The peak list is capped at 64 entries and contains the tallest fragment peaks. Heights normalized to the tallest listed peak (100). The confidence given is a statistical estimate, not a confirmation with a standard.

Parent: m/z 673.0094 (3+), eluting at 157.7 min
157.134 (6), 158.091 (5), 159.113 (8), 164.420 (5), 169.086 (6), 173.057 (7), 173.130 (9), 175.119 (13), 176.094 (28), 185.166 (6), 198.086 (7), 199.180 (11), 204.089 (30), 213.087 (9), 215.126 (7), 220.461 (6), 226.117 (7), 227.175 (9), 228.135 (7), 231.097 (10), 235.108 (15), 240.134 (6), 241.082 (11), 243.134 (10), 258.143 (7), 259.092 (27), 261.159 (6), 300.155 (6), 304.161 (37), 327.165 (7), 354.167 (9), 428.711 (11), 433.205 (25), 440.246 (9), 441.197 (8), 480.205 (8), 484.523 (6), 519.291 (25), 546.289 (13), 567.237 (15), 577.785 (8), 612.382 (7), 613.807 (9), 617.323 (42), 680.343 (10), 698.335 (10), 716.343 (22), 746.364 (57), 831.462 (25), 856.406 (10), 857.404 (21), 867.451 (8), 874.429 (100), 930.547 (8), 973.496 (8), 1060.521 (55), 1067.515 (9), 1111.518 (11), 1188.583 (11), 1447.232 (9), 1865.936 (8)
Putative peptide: EELSGSLLQSVQEALEER
Confidence in the match: 99%
Molecular formula: C84H141N23O34
Theoretical neutral mass: 2016.0011 Da
Mass error: +2.6 ppm
Share of listed intensity explained: 62%
Organism: Mus musculus
Measured neutral mass: 2016.006 Da
Annotated peaks:
y1+: 175.119
y2+: 304.161
y3+: 433.205
y4+: 546.289
y5+: 617.323
y6+: 746.364
y7+: 874.429
y8+: 973.496
y9+: 1060.521
y10+: 1188.583
b2+: 259.092
b7+: 716.343
y1-NH3+: 158.091
y5-H2O++: 300.155
y7-H2O+: 856.406
y7-NH3+: 857.404
y7-H2O++: 428.711
b2-H2O+: 241.082
b3-H2O+: 354.167
b4-H2O+: 441.197
b7-H2O+: 698.335
a2+: 231.097
internal LL-CO: 199.180
internal LL: 227.175
internal VQ: 228.135
internal LSG-H2O: 240.134
internal EL: 243.134
internal LSG: 258.143

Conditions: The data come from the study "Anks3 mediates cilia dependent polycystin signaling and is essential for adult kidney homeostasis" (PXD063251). The analysed material came from Mus musculus. Conditions of this sample: strain: Pkd1 flox/flox; Pax8rtTA; TetOCre; material: primary kidney cell culture; extract: anti-Anks3 immunoprecipitate, 75 kDa gel band. The proteins were cleaved with trypsin. The instrument was Q Exactive Plus.